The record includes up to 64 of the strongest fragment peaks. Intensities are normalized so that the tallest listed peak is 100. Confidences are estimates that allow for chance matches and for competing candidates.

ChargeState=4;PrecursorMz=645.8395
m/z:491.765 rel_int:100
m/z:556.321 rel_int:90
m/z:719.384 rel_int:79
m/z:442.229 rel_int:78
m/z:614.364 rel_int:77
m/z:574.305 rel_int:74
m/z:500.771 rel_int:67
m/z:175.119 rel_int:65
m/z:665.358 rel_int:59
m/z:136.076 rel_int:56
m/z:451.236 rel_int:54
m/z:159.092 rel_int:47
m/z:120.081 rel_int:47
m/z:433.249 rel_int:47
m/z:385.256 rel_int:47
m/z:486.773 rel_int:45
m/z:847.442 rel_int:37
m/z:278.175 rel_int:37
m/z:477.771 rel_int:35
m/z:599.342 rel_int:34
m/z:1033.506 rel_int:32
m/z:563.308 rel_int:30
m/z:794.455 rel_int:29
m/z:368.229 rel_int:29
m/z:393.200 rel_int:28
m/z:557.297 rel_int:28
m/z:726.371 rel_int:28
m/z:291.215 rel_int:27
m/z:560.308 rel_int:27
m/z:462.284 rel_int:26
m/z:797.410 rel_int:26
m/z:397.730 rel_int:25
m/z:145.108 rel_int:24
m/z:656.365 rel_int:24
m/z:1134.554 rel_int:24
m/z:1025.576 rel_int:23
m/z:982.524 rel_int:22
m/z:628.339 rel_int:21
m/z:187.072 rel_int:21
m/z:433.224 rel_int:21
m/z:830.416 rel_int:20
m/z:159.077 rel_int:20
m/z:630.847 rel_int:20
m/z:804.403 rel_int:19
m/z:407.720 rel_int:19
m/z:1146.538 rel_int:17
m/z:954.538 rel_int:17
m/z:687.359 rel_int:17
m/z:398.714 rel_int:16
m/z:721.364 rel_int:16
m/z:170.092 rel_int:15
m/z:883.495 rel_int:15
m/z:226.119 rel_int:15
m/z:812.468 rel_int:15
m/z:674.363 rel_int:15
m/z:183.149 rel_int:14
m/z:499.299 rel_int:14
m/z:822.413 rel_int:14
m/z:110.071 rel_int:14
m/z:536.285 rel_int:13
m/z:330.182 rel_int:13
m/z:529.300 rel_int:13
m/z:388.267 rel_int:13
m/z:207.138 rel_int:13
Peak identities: {"Imm-H": 110.071, "Imm-F": 120.081, "Imm-Y": 136.076, "whole tag": 145.108, "int(GT)": 159.077, "y1": 175.119, "int(GE)": 187.072, "y3-NH3": 368.229, "y3": 385.256, "b6-H2O 2+": 398.714, "b6 2+": 407.720, "b7-H2O 2+": 442.229, "b7 2+": 451.236, "b8-H2O 2+": 491.765, "y4": 499.299, "b8 2+": 500.771, "a3": 529.300, "y5": 556.321, "b3": 557.297, "b9 2+": 574.305, "b10 2+": 630.847, "b4": 656.365, "b11-H2O 2+": 665.358, "b11 2+": 674.363, "y6": 719.384, "b6-NH3": 797.410, "y7-NH3": 830.416, "y7": 847.442, "b8-H2O": 982.524, "y9": 1033.506, "y10": 1134.554}
Peptide: (+144.10)-FQHVGTSVFLSVTGEQYGNPIR
Assignment confidence: 99%
Backbone bonds with an ion: 16 of 21; From protein: Stromal cell-derived factor 2-like protein 1 (Sdf2l1, Q9ESP1); Protein positions: 162-183; Order not shown by the fragments: F1-H3, G5-T6, G14-E15, P20-I21

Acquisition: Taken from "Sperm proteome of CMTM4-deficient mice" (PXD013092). The sample was prepared from Mus musculus. Sample details: material: sperm; itraq mix: Cmtm4 knockout and wild type. Digestion: trypsin. Instrument used: Q Exactive.